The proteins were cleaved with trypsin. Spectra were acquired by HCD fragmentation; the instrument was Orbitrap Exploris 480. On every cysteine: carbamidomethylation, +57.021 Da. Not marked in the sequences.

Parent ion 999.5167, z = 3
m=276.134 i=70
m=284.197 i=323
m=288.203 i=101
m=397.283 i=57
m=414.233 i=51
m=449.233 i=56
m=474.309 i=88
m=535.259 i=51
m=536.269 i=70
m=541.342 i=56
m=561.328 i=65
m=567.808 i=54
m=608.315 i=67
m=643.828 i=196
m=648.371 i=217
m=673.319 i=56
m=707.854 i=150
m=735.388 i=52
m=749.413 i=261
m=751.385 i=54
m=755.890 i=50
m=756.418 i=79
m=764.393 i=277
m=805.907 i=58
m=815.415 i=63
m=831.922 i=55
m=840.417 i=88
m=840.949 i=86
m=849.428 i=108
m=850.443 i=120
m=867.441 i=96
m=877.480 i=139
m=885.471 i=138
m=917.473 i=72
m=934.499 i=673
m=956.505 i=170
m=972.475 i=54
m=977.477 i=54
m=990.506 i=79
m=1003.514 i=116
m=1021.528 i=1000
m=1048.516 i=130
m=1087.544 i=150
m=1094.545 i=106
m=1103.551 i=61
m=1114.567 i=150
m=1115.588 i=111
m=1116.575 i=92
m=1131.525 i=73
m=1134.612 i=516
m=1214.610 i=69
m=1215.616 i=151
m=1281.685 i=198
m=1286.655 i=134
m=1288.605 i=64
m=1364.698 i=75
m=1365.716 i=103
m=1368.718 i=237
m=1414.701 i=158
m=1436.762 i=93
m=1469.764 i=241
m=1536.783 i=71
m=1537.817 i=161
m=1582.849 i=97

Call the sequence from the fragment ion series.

A neutral mass of 2995.528 Da follows from the precursor at m/z 999.5167 with charge 3+.

Starting from water plus a proton (19.018), the y series reads from the C-terminus:
y2 288.203: +269.185 = a gap (could be L/I + R, in either order)
y4 474.309: +186.106 = a gap (could be S + V, in either order)
y5 561.328: +87.019 = S
y6 648.371: +87.043 = S
y7 749.413: +101.042 = T
y8 877.480: +128.067 = Q
y9 934.499: +57.019 = G
y10 1021.528: +87.029 = S
y11 1134.612: +113.084 = L/I
y12 1281.685: +147.073 = F
y13 1368.718: +87.033 = S
y14 1469.764: +101.046 = T
y15 1582.849: +113.085 = L/I
Beyond the last y ion, up to the whole peptide (MH+): 1413.69 = an unresolved gap

b-ion ladder, read starting at the N-terminus, from a single proton (1.007):
b ion 284.197: +283.190 = an unresolved gap
b ion 397.283: +113.086 = L/I
b ion 541.342: +144.059 = a gap (could be G + S, in either order)
b ion 756.418: +215.076 = a gap (could be N + T, or Q + S, in either order)
b ion 885.471: +129.053 = E
b ion 956.505: +71.034 = A
b ion 1087.544: +131.039 = M
b ion 1215.616: +128.072 = Q
b ion 1286.655: +71.039 = A
b ion 1414.701: +128.046 = Q

So far the sequence reads <gap 283.190>L<gap 144.059><gap 215.076>EAMQAQLTSFLSGQTSS<gap 186.106><gap 269.185>, with masses in place of the unread parts. L is written for L/I.

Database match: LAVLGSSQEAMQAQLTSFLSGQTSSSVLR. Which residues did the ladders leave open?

LAV weighs 283.190, for the gap of 283.190.
GS weighs 144.053, for the gap of 144.059.
SQ weighs 215.091, for the gap of 215.076.
SV weighs 186.100, for the gap of 186.106.
LR weighs 269.185, for the gap of 269.185.
The whole peptide comes to 2995.528 Da, against 2995.528 measured.

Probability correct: 99%
Assigned peaks:
284.20: b3
288.20: y2
397.28: b4
414.23: int AQLT
474.31: y4
541.34: b6
561.33: y5
567.81: y11 2+
648.37: y6
735.39: y14 2+
749.41: y7
756.42: b8
877.48: y8
885.47: b9
917.47: y9-NH3
934.50: y9
956.51: b10
1003.51: y10-H2O
1021.53: y10
1087.54: b11
1134.61: y11
1215.62: b12
1281.69: y12
1286.66: b13
1368.72: y13
1414.70: b14
1469.76: y14
1582.85: y15